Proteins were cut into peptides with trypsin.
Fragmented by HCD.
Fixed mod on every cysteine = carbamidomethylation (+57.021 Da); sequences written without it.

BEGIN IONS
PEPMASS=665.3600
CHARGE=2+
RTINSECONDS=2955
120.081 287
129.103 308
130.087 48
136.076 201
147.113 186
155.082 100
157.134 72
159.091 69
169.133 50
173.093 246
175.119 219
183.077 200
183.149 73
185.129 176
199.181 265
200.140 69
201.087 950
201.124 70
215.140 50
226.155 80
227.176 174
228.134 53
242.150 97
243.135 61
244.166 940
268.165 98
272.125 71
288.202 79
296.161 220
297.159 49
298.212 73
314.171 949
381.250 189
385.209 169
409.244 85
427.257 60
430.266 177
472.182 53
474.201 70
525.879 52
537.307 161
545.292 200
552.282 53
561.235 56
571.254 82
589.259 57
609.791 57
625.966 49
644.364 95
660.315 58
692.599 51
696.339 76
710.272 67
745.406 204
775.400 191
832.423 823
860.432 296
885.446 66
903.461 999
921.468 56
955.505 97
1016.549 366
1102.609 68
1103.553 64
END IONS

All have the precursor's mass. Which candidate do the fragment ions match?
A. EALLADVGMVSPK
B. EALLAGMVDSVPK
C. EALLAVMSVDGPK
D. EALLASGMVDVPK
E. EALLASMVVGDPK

B fits best.

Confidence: very strong
What each peak is: [(129.103, "y1-H2O"), (130.087, "y1-NH3"), (147.113, "y1"), (157.134, "internal AL-CO"), (173.093, "a2"), (183.077, "b2-H2O"), (185.129, "internal AL"), (199.181, "internal LL-CO"), (201.087, "b2"), (226.155, "y2-H2O"), (227.176, "internal LL"), (242.150, "internal LAG"), (244.166, "y2"), (296.161, "b3-H2O"), (298.212, "internal ALL"), (314.171, "b3"), (409.244, "b4-H2O"), (427.257, "b4"), (430.266, "y4"), (537.307, "b6-H2O"), (545.292, "y5"), (644.364, "y6"), (775.400, "y7"), (832.423, "y8"), (885.446, "y9-H2O"), (903.461, "y9"), (1016.549, "y10")]